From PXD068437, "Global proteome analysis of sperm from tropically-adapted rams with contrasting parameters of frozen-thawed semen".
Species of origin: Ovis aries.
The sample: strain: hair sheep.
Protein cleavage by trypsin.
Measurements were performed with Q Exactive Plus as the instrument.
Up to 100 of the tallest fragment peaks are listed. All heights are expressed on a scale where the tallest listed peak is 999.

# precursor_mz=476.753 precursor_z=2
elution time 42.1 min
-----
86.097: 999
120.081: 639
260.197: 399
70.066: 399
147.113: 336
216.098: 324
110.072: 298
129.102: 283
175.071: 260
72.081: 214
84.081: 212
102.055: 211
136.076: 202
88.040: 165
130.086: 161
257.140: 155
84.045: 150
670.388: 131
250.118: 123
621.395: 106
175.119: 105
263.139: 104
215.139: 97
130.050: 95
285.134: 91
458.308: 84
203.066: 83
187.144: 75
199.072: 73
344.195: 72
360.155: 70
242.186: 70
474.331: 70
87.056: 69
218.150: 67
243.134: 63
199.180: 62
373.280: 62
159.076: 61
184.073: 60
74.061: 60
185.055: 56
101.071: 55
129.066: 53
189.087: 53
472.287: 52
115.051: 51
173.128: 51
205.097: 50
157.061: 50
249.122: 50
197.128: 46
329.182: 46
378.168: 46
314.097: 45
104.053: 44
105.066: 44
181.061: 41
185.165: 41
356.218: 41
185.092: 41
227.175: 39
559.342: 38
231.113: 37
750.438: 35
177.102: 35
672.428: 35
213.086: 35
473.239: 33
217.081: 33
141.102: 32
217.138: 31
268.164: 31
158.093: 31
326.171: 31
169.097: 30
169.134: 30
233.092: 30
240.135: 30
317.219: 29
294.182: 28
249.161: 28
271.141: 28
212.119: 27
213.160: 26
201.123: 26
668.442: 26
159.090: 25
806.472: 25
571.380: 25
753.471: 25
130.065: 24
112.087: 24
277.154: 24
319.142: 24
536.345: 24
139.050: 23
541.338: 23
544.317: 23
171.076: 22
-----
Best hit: DSEFTILK
Reliability: firm
PTMs: none | Chemical formula: C43H69N9O15 | Explained intensity: 48% | Backbone bonds with an ion: 6 of 7 | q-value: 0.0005 | Observed mass: 951.491 Da | Residues whose order the peaks leave open: D1-S2
Peak labels: y1 at 147.113, y2 at 260.197, y3 at 373.280, y4 at 474.331, y5 at 621.395, y6 at 750.438, b2 at 203.066, y1-H2O at 129.102, y1-NH3 at 130.086, y2-H2O at 242.186, b2-H2O at 185.055, b3-H2O at 314.097, a1 at 88.040, a2 at 175.071, int EFT-H2O at 360.155, int EFT at 378.168, immonium T at 74.061, immonium E-H2O at 84.045, immonium K-NH3 at 84.081, immonium L/I at 86.097, immonium E at 102.055, immonium F at 120.081